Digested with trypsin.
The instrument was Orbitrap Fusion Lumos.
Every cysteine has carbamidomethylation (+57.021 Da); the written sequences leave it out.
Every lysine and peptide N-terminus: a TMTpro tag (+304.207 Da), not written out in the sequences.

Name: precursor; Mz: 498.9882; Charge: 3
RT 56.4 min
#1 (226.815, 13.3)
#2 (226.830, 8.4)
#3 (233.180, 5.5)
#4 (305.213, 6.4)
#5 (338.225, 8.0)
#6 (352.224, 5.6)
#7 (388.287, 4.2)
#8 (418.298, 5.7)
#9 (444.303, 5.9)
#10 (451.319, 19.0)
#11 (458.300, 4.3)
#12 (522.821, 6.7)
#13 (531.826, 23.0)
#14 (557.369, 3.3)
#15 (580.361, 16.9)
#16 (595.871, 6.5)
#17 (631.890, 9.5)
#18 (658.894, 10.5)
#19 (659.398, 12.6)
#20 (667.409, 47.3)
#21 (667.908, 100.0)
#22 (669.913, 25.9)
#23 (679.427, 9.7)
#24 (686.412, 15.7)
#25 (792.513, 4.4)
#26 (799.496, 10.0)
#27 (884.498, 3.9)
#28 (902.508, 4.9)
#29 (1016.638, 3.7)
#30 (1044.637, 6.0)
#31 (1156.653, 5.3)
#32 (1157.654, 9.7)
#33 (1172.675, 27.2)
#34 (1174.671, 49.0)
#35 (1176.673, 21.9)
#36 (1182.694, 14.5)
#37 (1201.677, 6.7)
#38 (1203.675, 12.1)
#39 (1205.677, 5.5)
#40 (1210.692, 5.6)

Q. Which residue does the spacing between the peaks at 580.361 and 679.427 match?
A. Difference 99.066, in line with valine (V) (residue mass 99.068).

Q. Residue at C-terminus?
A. Lysine, symbol K.

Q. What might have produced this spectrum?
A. LREIVEK, 0.99

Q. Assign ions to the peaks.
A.
305.213	cleaved tag
352.224	b3++
418.298	b1+
451.319	y1+
458.300	b5++
522.821	b6++
557.369	b2-NH3+
580.361	y2+
679.427	y3+
686.412	b3-NH3+
792.513	y4+
799.496	b4-NH3+
1016.638	a6+
1044.637	b6+

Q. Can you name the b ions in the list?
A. b1, b3, b5 and b6.

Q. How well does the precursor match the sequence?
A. m/z (calc) = 498.9882; error = +0.1 ppm.